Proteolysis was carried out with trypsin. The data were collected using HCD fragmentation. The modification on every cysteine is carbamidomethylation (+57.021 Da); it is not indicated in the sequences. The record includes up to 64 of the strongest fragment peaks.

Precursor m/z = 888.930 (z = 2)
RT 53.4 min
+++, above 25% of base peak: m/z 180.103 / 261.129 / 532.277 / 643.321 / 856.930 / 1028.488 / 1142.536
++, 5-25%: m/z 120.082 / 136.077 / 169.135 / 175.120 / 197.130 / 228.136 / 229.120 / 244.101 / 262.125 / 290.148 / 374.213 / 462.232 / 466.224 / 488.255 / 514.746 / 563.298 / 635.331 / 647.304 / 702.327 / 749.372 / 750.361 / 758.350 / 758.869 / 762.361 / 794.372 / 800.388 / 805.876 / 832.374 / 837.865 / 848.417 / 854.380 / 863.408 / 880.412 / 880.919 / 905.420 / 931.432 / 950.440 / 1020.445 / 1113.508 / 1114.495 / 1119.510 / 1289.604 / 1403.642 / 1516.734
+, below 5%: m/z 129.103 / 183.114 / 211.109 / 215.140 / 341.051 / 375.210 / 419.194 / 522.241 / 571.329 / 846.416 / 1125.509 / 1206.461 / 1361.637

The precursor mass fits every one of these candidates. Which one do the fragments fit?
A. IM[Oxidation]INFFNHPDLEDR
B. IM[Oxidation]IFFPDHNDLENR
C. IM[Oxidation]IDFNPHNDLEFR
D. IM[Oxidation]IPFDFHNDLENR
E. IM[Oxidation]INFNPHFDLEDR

The answer is E.

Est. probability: 0.99
Assignments:
120.082 F immonium
175.120 y1
197.130 b2-64
228.136 internal IN
229.120 internal DL
261.129 b2
290.148 y2
374.213 b3
419.194 y3
466.224 y7^2+
488.255 b4
514.746 y8^2+
522.241 internal M[Oxidation]INF
532.277 y4
571.329 b5-64
635.331 b5
647.304 y5
702.327 y11^2+
749.372 b6
750.361 y12-17^2+
758.869 y12^2+
794.372 y6
800.388 y13-64^2+
832.374 y13^2+
846.416 b7
856.930 prec-64^2+
880.412 prec-17^2+
880.919 prec-17^2+ isotope
931.432 y7
1028.488 y8
1125.509 y9-17
1142.536 y9
1289.604 y10
1403.642 y11
1516.734 y12